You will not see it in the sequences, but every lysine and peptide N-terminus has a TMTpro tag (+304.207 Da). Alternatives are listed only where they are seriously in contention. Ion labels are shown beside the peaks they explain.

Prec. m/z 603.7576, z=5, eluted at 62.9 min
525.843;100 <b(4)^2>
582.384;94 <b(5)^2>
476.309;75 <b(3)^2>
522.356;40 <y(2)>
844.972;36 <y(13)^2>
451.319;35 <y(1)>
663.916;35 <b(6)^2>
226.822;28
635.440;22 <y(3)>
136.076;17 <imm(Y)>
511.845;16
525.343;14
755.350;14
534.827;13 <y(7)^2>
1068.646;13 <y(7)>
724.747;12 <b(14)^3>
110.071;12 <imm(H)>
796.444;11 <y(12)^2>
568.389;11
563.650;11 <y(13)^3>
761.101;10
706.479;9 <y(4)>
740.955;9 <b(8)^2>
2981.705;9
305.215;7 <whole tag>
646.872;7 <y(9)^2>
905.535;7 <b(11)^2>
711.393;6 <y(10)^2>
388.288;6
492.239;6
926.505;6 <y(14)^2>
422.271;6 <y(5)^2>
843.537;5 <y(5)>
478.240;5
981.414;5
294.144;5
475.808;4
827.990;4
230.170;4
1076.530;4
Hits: {"VDKVIYPGLESHPQHALAK": "very strong, 99%"}
Monoisotopic mass: 3013.7535 Da
Precursor mass error: -0.6 ppm
Backbone bonds with an ion: 15 of 18
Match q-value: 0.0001
Source protein: Cystathionine gamma-lyase (metB, Q6MGX4)
Protein positions: 276-294
Organism: Bdellovibrio bacteriovorus
Residues the ladder does not order: V1-K3, P13-Q14

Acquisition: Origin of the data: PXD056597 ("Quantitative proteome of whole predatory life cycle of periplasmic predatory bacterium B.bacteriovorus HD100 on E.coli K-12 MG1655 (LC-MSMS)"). The sample was taken from Bdellovibrio bacteriovorus HD100. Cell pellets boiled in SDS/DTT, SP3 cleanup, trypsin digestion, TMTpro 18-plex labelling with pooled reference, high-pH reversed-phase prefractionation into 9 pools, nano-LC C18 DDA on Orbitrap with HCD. Conditions of this sample: strain: HD100 and K-12 MG1655; material: cell pellet; genotype: wild type; medium: Ca/HEPES buffer. Enzyme used for proteolysis: trypsin. Which instrument? Orbitrap Fusion Lumos.